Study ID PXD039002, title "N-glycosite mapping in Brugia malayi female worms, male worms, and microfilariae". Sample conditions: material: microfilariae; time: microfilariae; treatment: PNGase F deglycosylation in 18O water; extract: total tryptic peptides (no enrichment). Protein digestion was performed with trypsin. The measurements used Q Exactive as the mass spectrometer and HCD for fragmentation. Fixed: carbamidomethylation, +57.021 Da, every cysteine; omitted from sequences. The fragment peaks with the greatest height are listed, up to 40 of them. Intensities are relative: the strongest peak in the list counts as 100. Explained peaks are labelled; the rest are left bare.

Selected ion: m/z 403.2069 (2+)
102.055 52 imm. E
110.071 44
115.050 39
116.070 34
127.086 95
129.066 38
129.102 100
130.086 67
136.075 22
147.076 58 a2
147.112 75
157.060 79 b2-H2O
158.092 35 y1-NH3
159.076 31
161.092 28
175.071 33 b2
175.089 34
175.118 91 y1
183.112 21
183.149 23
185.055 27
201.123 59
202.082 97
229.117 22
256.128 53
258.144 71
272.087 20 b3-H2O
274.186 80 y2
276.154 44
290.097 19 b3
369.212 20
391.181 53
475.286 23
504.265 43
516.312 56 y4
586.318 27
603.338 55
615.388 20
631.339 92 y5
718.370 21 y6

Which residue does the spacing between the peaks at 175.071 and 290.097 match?
The distance between the peaks is 115.026, which fits the residue mass of aspartate (D), 115.027.

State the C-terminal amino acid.
Residue: arginine (R).

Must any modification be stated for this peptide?
No modification to report.

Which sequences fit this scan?
SSDIEVR
Confidence in the match: very strong, 98%

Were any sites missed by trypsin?
None were missed.

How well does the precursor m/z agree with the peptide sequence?
The deviation from the calculated m/z of 403.2061 is +1.9 ppm.

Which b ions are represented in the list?
b2 and b3.